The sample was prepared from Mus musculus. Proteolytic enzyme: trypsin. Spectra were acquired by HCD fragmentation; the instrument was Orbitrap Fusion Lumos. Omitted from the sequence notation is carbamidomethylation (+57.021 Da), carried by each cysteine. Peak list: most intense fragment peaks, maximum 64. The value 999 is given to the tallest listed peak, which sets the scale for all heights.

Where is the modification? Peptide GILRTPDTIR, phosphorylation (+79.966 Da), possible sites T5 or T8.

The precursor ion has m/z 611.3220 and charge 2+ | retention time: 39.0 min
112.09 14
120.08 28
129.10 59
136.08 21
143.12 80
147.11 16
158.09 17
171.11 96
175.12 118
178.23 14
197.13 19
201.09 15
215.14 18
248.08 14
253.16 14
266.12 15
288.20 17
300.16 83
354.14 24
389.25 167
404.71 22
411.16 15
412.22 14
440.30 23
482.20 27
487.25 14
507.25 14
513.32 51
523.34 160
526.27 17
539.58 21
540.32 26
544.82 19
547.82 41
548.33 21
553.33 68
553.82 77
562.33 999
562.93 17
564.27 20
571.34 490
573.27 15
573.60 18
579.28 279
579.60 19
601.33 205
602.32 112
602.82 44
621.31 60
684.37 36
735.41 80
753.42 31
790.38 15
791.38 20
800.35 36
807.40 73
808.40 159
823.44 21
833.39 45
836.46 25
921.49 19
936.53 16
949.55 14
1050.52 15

There is a fit between y3 at 389.25, y5 at 601.33 and b5 at 621.31 and T5, and none between y3 at 389.25, y5 at 601.33 and b5 at 621.31 and T8. The site is T5: GILRT(+79.97)PDTIR.

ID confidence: 99%
Ion assignments: prec-H3PO4^2 at 562.33, y5 at 601.33, y3 at 389.25, b5-H3PO4 at 523.34, y1 at 175.12, prec-H2O^2 at 602.32, b2 at 171.11, a2 at 143.12, b7-H3PO4 at 735.41, b5 at 621.31, b7 at 833.39, prec-NH3^2 at 602.82, y6-H3PO4 at 684.37, b8-H3PO4 at 836.46, b4 at 440.30, internal TI-H2O at 197.13, internal TI at 215.14, y1-NH3 at 158.09, y8^2 at 526.27, y2 at 288.20, y4-NH3 at 487.25, Imm-R-NH3 at 112.09, b9-H3PO4 at 949.55